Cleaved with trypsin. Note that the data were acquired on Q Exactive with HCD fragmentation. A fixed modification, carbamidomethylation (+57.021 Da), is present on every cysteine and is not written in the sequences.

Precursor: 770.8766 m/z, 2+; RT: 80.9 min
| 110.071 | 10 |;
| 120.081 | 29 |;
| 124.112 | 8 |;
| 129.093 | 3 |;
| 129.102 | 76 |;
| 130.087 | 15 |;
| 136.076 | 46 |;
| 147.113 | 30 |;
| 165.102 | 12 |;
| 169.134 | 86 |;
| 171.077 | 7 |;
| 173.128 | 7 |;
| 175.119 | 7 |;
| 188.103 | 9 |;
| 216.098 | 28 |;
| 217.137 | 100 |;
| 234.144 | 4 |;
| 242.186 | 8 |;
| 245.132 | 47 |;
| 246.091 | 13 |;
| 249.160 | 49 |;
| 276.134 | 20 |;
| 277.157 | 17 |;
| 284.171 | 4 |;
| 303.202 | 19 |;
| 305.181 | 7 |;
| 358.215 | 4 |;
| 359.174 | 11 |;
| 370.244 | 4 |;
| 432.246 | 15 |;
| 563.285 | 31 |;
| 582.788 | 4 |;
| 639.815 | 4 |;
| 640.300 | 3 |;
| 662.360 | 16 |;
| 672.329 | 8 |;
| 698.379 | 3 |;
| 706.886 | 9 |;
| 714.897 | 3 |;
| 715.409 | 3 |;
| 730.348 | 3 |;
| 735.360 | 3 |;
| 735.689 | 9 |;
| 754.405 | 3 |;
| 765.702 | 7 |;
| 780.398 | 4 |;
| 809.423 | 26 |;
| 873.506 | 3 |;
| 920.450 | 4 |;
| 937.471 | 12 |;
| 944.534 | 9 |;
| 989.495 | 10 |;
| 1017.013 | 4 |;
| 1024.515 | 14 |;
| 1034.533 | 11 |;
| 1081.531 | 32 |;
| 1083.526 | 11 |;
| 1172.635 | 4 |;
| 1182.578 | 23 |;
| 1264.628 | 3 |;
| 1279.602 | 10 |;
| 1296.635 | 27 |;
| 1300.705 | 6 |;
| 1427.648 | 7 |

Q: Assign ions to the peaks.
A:
y1 +K 147.113
y3 +GV 303.202
y4 +E 432.246
y5 +M 563.285
y6 +V 662.360
y7 +F 809.423
y8 +Q 937.471
y9 +S 1024.515
y10 +G 1081.531
y11 +T 1182.578
y12 +N 1296.635
y13 +M 1427.648
b2 +IM 245.132
b3 +N 359.174
y1-H2O 129.102
y1-NH3 130.087
y8-NH3 920.450
y11-H2O^2 582.788
y12-NH3 1279.602
y12-H2O^2 639.815
y12-NH3^2 640.300
a2 217.137
int(NT-CO) 188.103
int(NT) 216.098
int(MN) 246.091
int(QF) 276.134
F immonium 120.081

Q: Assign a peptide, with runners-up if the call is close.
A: IMNTGSQFVMEGVK 0.99

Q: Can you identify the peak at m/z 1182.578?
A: m/z 1182.578 is identified as y11, representing the last 11 residues (TGSQFVMEGVK), charge 1+.

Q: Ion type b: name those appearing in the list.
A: b2 and b3.